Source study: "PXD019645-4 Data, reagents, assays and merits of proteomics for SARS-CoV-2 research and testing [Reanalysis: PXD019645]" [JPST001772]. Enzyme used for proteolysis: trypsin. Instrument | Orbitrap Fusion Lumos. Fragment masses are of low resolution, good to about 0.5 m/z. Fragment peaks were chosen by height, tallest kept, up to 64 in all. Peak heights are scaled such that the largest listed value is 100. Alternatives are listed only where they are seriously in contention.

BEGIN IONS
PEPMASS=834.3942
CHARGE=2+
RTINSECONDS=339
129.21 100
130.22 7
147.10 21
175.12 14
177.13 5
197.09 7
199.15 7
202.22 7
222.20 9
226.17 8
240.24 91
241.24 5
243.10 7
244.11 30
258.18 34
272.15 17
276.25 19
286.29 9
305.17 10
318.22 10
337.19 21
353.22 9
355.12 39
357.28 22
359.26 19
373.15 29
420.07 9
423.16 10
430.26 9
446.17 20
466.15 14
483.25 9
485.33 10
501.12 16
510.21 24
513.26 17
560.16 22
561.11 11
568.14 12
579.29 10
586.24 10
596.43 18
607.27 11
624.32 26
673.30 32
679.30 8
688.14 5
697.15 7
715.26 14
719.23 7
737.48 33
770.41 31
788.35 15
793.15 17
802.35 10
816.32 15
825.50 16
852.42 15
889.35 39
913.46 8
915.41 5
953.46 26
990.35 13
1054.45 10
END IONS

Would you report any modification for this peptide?
Yes. What should be reported: oxidation on M12.

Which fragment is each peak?
129.21 (y1-H2O+), 147.10 (y1+), 240.24 (b2-H2O+), 258.18 (b2+), 276.25 (y2+), 355.12 (b3-H2O+), 373.15 (b3+), 423.16 (y3+), 483.25 (b4-H2O+), 501.12 (b4+), 510.21 (y4+), 596.43 (b5-H2O+), 607.27 (y5-NH3+), 624.32 (y5+), 715.26 (b6+), 719.23 (y6-H2O+), 737.48 (y6+), 816.32 (b7+), 825.50 (parent-H2O++), 852.42 (y7+), 913.46 (b8-H2O+), 953.46 (y8+), 1054.45 (y9+)

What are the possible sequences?
EKDQLTTDLNSM[+15.9949]EK
ID confidence: 99%

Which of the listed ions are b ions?
b2, b3, b4, b6 and b7.